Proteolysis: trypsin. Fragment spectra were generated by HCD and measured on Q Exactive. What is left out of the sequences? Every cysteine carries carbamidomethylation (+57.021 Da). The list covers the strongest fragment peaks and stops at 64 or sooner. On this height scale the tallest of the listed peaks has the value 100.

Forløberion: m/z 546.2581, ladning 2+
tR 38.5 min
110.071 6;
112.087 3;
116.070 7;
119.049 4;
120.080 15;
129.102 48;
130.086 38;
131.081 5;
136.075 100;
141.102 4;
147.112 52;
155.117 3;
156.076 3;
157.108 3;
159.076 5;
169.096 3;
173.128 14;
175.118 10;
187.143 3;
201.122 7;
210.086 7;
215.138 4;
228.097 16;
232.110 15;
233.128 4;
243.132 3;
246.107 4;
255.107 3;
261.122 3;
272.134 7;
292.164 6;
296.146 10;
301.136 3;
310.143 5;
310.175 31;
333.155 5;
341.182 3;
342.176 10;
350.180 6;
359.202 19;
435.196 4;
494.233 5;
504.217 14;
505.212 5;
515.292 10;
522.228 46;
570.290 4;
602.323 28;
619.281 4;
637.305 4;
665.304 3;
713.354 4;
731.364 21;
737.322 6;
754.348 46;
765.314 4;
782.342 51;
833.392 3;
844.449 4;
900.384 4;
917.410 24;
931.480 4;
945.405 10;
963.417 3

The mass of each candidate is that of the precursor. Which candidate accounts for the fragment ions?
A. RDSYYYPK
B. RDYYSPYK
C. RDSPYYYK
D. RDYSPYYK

RDYSPYYK, choice D.

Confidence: 99%
What each peak is: 112.087 = imm. R-NH3, 129.102 = y1-H2O, 130.086 = y1-NH3, 136.075 = imm. Y, 147.112 = y1, 233.128 = internal-PY-CO, 255.107 = b2-NH3, 261.122 = internal-PY, 272.134 = b2, 292.164 = y2-H2O, 301.136 = b5-H2O 2+, 310.143 = b5 2+, 310.175 = y2, 435.196 = b3, 494.233 = a4, 504.217 = b4-H2O, 522.228 = b4, 570.290 = y4, 619.281 = b5, 754.348 = a6, 765.314 = b6-NH3, 782.342 = b6, 917.410 = a7, 945.405 = b7